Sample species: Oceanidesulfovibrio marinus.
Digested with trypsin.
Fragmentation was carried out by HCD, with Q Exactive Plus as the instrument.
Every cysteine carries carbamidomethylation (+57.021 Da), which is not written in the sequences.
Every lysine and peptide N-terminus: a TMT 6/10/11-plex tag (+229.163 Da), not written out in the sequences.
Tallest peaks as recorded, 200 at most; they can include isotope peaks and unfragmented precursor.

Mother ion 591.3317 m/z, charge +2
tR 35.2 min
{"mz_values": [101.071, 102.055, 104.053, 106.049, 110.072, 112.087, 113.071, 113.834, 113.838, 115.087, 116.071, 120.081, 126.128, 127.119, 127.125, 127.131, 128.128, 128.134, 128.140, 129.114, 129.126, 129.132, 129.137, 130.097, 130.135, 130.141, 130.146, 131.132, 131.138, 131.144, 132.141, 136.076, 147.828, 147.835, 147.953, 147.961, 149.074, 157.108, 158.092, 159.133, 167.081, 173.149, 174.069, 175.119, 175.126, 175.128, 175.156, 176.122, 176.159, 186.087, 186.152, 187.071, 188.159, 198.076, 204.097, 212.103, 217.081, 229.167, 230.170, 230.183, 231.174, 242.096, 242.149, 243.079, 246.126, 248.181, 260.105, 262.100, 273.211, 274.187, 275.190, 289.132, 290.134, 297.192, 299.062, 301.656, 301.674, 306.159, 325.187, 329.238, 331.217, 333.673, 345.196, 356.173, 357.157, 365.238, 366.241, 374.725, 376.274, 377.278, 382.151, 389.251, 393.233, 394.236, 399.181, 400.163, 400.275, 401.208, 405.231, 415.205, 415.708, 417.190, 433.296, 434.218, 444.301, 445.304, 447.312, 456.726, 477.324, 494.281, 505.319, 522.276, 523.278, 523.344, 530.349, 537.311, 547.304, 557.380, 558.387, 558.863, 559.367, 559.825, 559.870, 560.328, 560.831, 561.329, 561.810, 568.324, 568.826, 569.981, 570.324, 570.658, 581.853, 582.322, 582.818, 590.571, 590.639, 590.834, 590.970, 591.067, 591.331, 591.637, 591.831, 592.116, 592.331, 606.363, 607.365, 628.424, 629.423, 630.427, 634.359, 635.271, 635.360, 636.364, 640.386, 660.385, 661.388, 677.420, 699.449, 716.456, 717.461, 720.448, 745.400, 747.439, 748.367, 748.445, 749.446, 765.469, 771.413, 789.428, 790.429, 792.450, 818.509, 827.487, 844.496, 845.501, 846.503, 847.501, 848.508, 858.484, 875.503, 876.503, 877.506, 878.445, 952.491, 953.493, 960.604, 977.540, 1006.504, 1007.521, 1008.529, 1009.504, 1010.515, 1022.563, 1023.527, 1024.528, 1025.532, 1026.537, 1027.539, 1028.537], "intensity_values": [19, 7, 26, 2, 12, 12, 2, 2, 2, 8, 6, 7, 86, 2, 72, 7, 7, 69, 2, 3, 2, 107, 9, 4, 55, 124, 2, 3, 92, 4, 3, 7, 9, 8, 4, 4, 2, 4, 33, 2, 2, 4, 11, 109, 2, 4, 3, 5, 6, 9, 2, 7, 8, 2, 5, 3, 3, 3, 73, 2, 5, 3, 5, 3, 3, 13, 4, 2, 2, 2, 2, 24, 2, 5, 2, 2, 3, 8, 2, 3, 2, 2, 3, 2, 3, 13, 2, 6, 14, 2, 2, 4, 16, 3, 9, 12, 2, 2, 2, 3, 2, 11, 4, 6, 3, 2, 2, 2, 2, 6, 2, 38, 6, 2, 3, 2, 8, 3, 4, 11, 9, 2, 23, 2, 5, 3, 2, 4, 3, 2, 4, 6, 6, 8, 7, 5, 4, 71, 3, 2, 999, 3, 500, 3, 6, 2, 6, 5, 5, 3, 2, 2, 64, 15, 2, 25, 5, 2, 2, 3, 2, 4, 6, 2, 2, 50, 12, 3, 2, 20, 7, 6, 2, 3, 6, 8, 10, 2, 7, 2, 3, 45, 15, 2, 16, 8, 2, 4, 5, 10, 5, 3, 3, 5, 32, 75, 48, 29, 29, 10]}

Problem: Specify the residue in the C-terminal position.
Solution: That is arginine (R).

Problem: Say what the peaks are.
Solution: 175.12 = y1 | 306.16 = y2 | 434.22 = y3 | 547.30 = y4 | 660.39 = y5 | 789.43 = y6 | 393.23 = b1 | 522.28 = b2 | 635.36 = b3 | 748.45 = b4 | 876.50 = b5 | 157.11 = y1-18 | 158.09 = y1-17 | 289.13 = y2-17 | 417.19 = y3-17 | 771.41 = y6-18 | 858.48 = b5-18 | 365.24 = a1 | 494.28 = a2 | 607.37 = a3 | 720.45 = a4 | 848.51 = a5 | 582.32 = precursor-18(2+) | 591.33 = precursor(2+) | 242.15 = int. IQ | 260.11 = int. QM | 101.07 = imm(Q) | 102.06 = imm(E) | 104.05 = imm(M) | 112.09 = imm(R-17) | 129.11 = imm(R) | 136.08 = imm(Y) | 230.17 = tag ion | 126.13 = reporter ion | 127.12 = reporter ion | 127.13 = reporter ion | 127.13 = reporter ion | 128.13 = reporter ion | 128.13 = reporter ion | 128.14 = reporter ion | 129.13 = reporter ion | 129.13 = reporter ion | 129.14 = reporter ion | 130.14 = reporter ion | 130.14 = reporter ion | 130.15 = reporter ion | 131.13 = reporter ion | 131.14 = reporter ion | 131.14 = reporter ion | 132.14 = reporter ion 13C | 231.17 = tag ion 13C | 290.13 = y2-17 13C | 366.24 = a1 13C | 394.24 = b1 13C | 523.28 = b2 13C | 582.82 = precursor-18(2+) 13C | 591.83 = precursor(2+) 13C | 592.33 = precursor(2+) 13C2 | 636.36 = b3 13C | 661.39 = y5 13C | 749.45 = b4 13C | 790.43 = y6 13C | 877.51 = b5 13C

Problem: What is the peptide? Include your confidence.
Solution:
1) YELIQMR (prob. 99%)